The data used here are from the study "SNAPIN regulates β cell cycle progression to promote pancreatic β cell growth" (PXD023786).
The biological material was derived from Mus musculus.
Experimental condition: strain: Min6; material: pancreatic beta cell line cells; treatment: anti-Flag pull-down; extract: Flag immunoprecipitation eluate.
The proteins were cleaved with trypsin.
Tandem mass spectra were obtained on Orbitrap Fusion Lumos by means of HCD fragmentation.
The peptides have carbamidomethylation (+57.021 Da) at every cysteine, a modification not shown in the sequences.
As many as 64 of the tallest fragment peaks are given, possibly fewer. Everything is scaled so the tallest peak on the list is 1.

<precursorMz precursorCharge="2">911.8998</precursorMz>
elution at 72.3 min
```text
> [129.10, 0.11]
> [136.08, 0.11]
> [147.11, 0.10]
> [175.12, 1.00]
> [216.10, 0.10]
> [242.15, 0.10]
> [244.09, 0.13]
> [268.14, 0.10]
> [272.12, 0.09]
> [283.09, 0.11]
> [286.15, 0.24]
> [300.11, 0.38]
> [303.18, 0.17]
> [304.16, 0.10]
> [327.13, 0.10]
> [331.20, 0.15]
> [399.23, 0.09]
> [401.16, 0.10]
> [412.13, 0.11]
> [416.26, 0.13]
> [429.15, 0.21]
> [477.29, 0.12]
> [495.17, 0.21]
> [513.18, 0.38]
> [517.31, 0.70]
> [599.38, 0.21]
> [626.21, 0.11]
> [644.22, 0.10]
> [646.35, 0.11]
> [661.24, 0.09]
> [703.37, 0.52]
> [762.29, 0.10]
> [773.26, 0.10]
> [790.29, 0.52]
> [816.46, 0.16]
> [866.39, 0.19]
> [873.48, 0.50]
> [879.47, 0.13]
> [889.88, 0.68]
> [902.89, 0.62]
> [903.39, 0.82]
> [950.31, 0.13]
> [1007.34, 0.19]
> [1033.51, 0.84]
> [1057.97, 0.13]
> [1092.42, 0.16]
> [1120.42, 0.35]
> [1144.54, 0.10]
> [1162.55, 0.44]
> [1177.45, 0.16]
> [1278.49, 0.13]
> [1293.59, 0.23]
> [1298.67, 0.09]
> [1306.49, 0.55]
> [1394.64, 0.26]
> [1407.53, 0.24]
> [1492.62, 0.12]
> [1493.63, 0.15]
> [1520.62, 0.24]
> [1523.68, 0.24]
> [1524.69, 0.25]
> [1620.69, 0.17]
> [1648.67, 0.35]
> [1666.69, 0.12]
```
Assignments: 175.12 -> y1, 303.18 -> y2, 816.46 -> y6, 873.48 -> y7, 1033.51 -> y8, 1162.55 -> y9, 661.24 -> b5, 790.29 -> b6, 950.31 -> b7, 1007.34 -> b8, 1520.62 -> b12, 1648.67 -> b13, 286.15 -> y2-NH3, 1144.54 -> y9-H2O, 495.17 -> b8-H2O²⁺, 762.29 -> a6, 1492.62 -> a12, 902.89 -> prec-H2O²⁺, 903.39 -> prec-NH3²⁺, 1493.63 -> a12 isotope
Proposed peptide: HFECSECGKTFHQR
Reliability: 90%
Mods: only the fixed ones
Chemical formula: C76H111N25O24S2
Calculated mass: 1821.7675 Da
Error: +9.6 ppm
Backbone bonds with an ion: 6 of 13
Measured neutral mass: 1821.785 Da
Residues whose order the peaks leave open: H1-S5, K9-H12